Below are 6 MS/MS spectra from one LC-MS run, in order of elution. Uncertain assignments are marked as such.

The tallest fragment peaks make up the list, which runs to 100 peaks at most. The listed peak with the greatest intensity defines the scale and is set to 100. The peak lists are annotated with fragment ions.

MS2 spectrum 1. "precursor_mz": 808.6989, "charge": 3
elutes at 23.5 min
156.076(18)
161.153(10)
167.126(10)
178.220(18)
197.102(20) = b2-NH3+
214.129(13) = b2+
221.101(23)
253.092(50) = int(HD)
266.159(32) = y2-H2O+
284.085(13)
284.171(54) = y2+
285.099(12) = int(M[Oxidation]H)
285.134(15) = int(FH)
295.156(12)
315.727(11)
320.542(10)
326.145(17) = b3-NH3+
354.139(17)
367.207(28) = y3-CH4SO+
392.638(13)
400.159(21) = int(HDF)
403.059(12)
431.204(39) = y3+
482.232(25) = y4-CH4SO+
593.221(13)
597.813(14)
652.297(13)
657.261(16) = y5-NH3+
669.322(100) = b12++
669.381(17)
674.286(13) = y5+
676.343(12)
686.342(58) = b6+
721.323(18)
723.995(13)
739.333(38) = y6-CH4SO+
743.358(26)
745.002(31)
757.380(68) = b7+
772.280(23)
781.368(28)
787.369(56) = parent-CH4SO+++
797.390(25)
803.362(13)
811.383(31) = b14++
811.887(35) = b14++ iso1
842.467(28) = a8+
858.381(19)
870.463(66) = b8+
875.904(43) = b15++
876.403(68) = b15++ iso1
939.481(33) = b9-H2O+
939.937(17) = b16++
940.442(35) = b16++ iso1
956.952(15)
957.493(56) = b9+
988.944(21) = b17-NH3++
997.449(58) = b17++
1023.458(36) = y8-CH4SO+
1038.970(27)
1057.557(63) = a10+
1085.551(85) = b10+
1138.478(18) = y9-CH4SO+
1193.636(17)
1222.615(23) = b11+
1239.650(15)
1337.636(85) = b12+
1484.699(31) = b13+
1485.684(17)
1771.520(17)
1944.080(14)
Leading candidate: GRELTEALSQHDFHEQN[Deamidated]M[Oxidation]HK
Confidence in the match: 99%
Modifications: deamidation on N17 and oxidation on M18

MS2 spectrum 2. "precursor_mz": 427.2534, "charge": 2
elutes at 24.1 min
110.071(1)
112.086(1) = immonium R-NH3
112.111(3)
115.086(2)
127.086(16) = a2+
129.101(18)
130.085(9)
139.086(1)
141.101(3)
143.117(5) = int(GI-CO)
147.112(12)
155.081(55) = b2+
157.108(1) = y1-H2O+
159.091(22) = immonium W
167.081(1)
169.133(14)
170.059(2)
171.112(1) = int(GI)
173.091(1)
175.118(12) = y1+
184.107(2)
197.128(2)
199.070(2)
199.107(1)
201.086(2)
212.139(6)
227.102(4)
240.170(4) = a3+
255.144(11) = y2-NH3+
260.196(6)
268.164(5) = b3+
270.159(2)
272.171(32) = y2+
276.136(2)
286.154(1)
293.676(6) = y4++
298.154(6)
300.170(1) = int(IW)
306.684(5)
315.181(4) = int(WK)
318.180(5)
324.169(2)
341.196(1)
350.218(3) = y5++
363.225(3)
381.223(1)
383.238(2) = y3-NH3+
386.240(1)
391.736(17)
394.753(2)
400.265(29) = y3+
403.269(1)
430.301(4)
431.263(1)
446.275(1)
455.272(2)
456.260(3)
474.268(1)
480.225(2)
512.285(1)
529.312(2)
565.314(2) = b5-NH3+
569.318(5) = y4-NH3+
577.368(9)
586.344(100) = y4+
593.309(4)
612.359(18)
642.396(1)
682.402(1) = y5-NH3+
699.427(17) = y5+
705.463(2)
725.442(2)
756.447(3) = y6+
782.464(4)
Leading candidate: [Delta:H(2)C(2)]-AGIWKPR
Confidence in the match: 70%

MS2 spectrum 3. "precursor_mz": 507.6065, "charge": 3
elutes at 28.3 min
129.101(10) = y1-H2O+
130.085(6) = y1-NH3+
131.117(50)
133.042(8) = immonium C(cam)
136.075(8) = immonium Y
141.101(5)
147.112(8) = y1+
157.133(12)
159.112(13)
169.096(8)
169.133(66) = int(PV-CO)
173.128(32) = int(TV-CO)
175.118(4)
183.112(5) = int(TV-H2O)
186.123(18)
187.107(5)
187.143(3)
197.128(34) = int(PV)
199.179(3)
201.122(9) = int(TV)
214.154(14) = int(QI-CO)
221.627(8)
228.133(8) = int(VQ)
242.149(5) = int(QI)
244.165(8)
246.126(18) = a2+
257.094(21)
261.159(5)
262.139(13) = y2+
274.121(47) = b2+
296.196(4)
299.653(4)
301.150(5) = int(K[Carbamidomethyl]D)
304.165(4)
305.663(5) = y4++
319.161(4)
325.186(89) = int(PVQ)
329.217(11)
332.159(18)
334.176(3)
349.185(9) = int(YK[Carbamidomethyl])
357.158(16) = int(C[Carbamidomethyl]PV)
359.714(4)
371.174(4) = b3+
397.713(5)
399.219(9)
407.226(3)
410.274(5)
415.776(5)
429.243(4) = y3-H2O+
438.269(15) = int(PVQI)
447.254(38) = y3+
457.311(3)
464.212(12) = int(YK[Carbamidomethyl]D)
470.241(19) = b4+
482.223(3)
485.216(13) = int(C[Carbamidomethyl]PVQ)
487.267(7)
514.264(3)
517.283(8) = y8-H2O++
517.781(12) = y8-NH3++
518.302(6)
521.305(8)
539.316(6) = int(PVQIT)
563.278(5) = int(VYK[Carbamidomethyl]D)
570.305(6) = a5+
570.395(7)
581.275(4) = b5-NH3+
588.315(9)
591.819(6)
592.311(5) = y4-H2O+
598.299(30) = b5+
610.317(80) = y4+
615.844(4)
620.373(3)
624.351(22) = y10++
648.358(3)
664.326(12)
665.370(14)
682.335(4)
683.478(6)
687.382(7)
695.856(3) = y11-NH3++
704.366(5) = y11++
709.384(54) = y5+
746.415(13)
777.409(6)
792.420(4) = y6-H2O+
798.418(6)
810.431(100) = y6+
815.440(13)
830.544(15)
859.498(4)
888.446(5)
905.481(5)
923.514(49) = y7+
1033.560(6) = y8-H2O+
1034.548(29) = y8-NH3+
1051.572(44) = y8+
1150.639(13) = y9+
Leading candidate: IC[Carbamidomethyl]PVQITVYK[Carbamidomethyl]DK
Confidence in the match: 65%

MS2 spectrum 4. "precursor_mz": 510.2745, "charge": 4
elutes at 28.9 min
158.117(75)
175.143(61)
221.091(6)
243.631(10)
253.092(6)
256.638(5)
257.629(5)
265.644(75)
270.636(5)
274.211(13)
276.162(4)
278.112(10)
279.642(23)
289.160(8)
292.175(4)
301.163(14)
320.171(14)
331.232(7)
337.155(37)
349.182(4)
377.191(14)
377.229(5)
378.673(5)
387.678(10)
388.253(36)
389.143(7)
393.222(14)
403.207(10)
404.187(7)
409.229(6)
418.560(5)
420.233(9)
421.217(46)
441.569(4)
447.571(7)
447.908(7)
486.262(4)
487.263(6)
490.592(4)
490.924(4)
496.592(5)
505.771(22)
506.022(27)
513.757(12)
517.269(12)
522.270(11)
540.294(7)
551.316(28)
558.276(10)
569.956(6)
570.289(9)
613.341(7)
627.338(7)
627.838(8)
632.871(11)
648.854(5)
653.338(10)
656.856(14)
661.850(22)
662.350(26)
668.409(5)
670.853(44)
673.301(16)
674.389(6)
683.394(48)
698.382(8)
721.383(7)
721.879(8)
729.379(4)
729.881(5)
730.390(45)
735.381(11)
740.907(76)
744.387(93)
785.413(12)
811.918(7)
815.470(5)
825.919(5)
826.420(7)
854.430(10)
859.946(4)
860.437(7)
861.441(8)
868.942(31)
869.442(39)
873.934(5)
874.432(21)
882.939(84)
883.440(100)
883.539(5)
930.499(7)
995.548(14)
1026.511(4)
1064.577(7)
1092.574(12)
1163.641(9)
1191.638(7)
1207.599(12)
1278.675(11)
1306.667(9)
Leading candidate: none found

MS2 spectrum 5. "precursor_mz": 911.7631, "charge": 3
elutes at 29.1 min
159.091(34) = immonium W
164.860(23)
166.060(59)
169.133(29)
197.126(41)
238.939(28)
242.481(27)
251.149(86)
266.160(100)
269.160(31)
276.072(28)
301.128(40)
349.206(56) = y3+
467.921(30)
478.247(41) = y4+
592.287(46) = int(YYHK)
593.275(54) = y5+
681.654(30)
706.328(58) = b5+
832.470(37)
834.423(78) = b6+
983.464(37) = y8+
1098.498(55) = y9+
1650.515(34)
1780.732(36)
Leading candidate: KNYYHKPVASFNWDYNIN[Deamidated]ETTK
Confidence in the match: 75%
Close rivals: KNYYHKPVASFNWDYN[Deamidated]INETTK [15%]
The doubt is over which residue is modified.

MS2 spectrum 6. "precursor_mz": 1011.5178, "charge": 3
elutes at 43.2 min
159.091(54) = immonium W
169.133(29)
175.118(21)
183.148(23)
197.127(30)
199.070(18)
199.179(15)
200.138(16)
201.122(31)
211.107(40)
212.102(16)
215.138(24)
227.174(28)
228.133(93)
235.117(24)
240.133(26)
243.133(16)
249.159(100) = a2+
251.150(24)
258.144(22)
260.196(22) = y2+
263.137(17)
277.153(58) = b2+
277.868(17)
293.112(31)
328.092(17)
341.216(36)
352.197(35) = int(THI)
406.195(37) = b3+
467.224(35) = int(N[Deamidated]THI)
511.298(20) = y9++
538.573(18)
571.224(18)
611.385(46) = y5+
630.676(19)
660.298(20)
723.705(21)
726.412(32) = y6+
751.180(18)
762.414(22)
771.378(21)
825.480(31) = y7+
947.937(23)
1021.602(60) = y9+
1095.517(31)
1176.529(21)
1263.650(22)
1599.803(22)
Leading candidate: LYEYLEDDKLTWVDDIPVVN[Deamidated]THIIK
Confidence in the match: 90%
Modifications: deamidation on N20

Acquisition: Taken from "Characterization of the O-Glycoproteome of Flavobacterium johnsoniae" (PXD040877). organism=Flavobacterium johnsoniae UW101. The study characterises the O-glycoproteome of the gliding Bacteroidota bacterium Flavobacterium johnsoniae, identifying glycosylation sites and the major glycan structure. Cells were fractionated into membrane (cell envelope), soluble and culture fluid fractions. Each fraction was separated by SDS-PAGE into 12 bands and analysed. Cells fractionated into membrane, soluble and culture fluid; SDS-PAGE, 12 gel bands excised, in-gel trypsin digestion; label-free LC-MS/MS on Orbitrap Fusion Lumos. The sample: strain: UW101; material: soluble fraction; extract: SDS-PAGE gel bands, trypsin digest. Digestion of the proteins employed trypsin. Instrument of acquisition: Orbitrap Fusion Lumos.